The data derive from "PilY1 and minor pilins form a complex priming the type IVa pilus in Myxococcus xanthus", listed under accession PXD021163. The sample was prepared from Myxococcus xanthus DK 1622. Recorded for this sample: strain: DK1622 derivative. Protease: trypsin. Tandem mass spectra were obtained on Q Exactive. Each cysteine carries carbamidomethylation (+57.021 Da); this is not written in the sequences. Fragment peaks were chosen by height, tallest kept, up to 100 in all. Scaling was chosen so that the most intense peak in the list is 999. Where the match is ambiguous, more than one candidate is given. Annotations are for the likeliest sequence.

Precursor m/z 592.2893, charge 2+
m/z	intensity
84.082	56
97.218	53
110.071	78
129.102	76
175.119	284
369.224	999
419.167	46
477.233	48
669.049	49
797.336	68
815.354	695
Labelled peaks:
175.119 y1
369.224 y3
815.354 b7
797.336 b7-H2O
Likeliest peptide: ERVEDADPPR (prob. 60%); else anything else (prob. 40%)
Neutral mass: 1182.564 Da